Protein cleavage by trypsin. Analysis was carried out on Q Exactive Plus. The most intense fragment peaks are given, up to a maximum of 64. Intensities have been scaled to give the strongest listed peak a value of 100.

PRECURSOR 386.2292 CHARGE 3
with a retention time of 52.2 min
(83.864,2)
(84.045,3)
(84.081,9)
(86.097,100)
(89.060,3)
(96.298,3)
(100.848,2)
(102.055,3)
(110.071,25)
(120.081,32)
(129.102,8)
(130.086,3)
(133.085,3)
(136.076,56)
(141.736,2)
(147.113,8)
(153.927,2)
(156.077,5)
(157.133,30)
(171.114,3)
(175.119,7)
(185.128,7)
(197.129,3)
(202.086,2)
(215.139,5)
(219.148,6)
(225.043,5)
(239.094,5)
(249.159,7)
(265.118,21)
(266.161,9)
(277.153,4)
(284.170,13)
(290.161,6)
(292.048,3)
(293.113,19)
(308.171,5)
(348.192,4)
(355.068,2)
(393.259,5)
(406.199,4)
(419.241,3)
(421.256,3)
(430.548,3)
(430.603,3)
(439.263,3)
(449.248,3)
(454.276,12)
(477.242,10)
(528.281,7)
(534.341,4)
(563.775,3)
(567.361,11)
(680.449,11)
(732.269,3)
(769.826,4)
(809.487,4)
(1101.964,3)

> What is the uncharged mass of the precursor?
It is 1155.666 Da, since (m/z − 1.00728) × 3 gives that value.

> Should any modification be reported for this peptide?
Nope.

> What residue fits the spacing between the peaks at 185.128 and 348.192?
The interval measures 163.064 and matches tyrosine (Y), residue mass 163.063.

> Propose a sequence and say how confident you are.
#1 ALYEILGLHK (confidence 0.99)

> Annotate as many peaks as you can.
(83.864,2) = ?
(84.045,3) = immonium E-H2O
(84.081,9) = immonium K-NH3
(86.097,100) = immonium L/I
(89.060,3) = ?
(96.298,3) = ?
(100.848,2) = ?
(102.055,3) = immonium E
(110.071,25) = immonium H
(120.081,32) = ?
(129.102,8) = y1-H2O
(130.086,3) = y1-NH3
(133.085,3) = ?
(136.076,56) = immonium Y
(141.736,2) = ?
(147.113,8) = y1
(153.927,2) = ?
(156.077,5) = ?
(157.133,30) = a2
(171.114,3) = int LG
(175.119,7) = ?
(185.128,7) = b2
(197.129,3) = ?
(202.086,2) = ?
(215.139,5) = ?
(219.148,6) = ?
(225.043,5) = ?
(239.094,5) = ?
(249.159,7) = int LY-CO
(265.118,21) = int YE-CO
(266.161,9) = y2-H2O
(277.153,4) = int LY
(284.170,13) = y2
(290.161,6) = ?
(292.048,3) = ?
(293.113,19) = int YE
(308.171,5) = int GLH
(348.192,4) = b3
(355.068,2) = ?
(393.259,5) = ?
(406.199,4) = int LYE
(419.241,3) = ?
(421.256,3) = int LGLH
(430.548,3) = ?
(430.603,3) = ?
(439.263,3) = ?
(449.248,3) = ?
(454.276,12) = y4
(477.242,10) = ?
(528.281,7) = ?
(534.341,4) = ?
(563.775,3) = ?
(567.361,11) = y5
(680.449,11) = y6
(732.269,3) = ?
(769.826,4) = ?
(809.487,4) = y7
(1101.964,3) = ?

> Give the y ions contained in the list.
y1, y2, y4, y5, y6 and y7.

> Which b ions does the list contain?
b2 and b3.

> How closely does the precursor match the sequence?
The theoretical value, m/z 386.2290, yields a relative error of +0.5 ppm.

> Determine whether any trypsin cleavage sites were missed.
No, none.